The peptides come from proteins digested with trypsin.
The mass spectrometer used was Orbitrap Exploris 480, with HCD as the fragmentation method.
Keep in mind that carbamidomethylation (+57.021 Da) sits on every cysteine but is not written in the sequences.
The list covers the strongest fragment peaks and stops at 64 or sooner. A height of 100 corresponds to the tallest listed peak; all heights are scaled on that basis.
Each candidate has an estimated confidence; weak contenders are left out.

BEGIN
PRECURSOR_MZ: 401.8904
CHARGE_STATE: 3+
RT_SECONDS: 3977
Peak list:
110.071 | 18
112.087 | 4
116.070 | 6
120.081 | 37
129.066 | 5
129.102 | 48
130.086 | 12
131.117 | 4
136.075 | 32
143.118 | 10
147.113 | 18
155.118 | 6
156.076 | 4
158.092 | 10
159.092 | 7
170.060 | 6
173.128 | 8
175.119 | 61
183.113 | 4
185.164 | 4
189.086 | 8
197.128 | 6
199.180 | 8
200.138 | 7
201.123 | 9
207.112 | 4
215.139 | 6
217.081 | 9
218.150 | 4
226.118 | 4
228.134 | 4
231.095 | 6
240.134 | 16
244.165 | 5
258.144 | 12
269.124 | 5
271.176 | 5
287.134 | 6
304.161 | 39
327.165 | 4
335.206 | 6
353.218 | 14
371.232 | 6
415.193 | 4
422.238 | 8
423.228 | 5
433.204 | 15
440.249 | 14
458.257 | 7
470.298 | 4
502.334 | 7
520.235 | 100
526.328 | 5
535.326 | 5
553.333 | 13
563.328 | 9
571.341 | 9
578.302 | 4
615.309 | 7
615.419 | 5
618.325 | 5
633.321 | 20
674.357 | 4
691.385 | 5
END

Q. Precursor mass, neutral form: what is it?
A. (m/z − 1.00728) × 3 = 1202.649 Da.

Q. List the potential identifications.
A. EKLSILSEER [99%]

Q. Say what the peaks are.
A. 520.235 y4+ | 175.119 y1+ | 304.161 y2+ | 633.321 y5+ | 240.134 b2-H2O+ | 433.204 y3+ | 353.218 b3-H2O+ | 440.249 b4-H2O+ | 553.333 b5-H2O+ | 258.144 b2+ | 158.092 y1-NH3+ | 571.341 b5+ | 201.123 int(LS) | 217.081 int(SE) | 173.128 int(LS-CO) | 189.086 int(SE-CO) | 458.257 b4+ | 615.309 y5-H2O+ | 287.134 y2-NH3+ | 371.232 b3+ | 112.087 immonium R-NH3 | 183.113 int(LS-H2O) | 415.193 y3-H2O+